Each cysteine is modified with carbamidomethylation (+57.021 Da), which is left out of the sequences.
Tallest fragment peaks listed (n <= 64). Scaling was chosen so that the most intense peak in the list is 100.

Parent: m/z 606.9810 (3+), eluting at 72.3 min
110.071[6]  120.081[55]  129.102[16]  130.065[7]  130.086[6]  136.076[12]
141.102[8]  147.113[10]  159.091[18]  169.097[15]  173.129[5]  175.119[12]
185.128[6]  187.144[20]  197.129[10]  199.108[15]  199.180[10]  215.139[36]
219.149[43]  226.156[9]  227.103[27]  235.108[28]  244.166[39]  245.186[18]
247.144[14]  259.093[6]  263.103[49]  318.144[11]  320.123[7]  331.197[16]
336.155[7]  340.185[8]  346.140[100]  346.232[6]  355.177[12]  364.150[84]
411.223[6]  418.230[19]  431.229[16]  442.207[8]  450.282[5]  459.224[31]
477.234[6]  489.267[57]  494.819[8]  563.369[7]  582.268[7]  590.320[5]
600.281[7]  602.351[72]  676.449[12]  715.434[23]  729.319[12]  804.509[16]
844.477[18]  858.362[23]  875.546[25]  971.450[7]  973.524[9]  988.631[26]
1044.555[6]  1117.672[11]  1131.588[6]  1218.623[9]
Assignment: VFPAWSSAEEILASSPK (prob. 99%)
Calculated monoisotopic mass: 1817.9200 Da; Precursor mass error: +0.7 ppm; Intensity explained: 39%; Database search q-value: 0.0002
Peak labels:
- Imm-F, 120.081
- y(1)-H2O, 129.102
- y(1)-NH3, 130.086
- y(1), 147.113
- Imm-W, 159.091
- a(2), 219.149
- y(2)-H2O, 226.156
- y(2), 244.166
- b(2), 247.144
- y(3), 331.197
- internal PAW, 355.177
- y(4), 418.230
- internal PAWS, 442.207
- y(5), 489.267
- internal PAWSSA, 600.281
- y(6), 602.351
- y(7), 715.434
- y(8), 844.477
- y(9), 973.524
- y(10), 1044.555
- y(11), 1131.588
- y(12), 1218.623

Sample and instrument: Proteins were cut into peptides with trypsin. Which instrument and fragmentation? Orbitrap Exploris 480 and HCD.